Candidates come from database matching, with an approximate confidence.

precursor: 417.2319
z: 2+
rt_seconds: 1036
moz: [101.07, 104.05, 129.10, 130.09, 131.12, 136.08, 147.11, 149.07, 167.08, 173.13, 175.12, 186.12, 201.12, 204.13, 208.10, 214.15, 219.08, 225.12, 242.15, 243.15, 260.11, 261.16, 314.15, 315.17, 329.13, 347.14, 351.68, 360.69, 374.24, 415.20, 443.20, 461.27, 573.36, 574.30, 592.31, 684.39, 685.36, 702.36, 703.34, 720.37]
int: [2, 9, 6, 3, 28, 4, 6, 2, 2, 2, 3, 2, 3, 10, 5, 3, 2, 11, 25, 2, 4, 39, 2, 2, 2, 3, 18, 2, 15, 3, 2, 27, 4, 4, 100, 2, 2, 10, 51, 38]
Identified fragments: y1 = 147.11 | y2 = 204.13 | y3 = 261.16 | y4 = 374.24 | y5 = 461.27 | y6 = 592.31 | y7 = 720.37 | y7^2+ = 360.69 | b2 = 242.15 | y1-H2O = 129.10 | y1-NH3 = 130.09 | y2-H2O = 186.12 | y6-H2O = 574.30 | y7-H2O = 702.36 | y7-NH3 = 703.34 | y7-H2O^2+ = 351.68 | b2-NH3 = 225.12 | b4-NH3 = 443.20 | a2 = 214.15 | int SI-CO = 173.13 | int SI = 201.12 | int MS = 219.08 | int QM = 260.11 | int SIGG = 315.17 | int QMS-H2O = 329.13 | int QMS = 347.14 | imm. Q = 101.07 | imm. M = 104.05
Proposed sequence: IQMSIGGK (99%)
Mods: none
Formula: C35H64N10O11S
Precursor error: +1.9 ppm
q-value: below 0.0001
Protein's organism: Akkermansia muciniphila
Neutral mass: 832.449 Da
Order taken from the database: none

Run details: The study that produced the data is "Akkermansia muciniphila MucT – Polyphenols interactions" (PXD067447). Species: Akkermansia muciniphila ATCC BAA-835. Sample details: strain: MucT (ATCC BAA-835); material: cells; medium: basal medium; treatment: vehicle control; time: 12 h. Proteolytic enzyme: trypsin. Spectra were recorded on Orbitrap Exploris 480 using HCD fragmentation.